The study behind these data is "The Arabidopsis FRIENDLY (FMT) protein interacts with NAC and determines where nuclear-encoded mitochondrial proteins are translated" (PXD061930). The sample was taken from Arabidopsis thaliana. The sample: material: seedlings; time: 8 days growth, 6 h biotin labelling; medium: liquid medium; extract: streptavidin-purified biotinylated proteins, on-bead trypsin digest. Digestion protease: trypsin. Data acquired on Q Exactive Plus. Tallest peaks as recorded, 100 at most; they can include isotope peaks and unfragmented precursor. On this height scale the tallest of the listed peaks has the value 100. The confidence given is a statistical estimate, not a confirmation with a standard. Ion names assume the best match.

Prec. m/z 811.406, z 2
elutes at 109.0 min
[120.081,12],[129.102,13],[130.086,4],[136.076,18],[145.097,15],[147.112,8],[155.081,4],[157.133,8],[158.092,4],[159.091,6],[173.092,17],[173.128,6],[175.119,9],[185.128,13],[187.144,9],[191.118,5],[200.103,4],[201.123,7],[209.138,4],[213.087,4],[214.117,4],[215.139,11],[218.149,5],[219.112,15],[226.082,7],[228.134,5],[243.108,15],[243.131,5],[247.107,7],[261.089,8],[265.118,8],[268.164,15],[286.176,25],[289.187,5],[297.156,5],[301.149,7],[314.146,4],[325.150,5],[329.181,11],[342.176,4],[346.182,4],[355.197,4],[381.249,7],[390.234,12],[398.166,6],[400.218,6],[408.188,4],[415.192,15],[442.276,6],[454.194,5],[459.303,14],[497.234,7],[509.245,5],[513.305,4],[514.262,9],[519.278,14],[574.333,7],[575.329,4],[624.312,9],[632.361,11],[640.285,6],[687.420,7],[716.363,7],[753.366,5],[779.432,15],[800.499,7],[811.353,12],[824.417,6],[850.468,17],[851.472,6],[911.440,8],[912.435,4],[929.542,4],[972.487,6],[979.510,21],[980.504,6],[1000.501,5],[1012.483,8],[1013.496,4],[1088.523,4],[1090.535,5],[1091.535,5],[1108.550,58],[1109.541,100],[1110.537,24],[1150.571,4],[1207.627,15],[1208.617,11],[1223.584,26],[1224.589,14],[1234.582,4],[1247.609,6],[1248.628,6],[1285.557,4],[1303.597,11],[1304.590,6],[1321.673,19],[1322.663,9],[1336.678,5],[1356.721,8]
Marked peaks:
y10 1108.550
y9 979.510
y12 1321.673
y8 850.468
b2 173.092
y11 1207.627
a2 145.097
b4 415.192
y7 779.432
y5 519.278
y1-H2O 129.102
y4 390.234
immonium F 120.081
y6 632.361
b5 514.262
y1 147.112
y2-NH3 201.123
y13-H2O++ 716.363
b3 301.149
b5-NH3 497.234
b4-NH3 398.166
y8 isotope 851.472
y3 289.187
y10-NH3 1091.535
y2 218.149
y10-H2O 1090.535
b2-H2O 155.081
y1-NH3 130.086
int(QNV) 342.176
int(AQN) 314.146
Ranking:
- TAQNVEEAFIETAAK (prob. 99%)
Mods: none
Formula: C70H112N18O26
Calculated mass: 1620.7995 Da
Bond coverage: 13 of 14
Residues the ladder does not order: T1-A2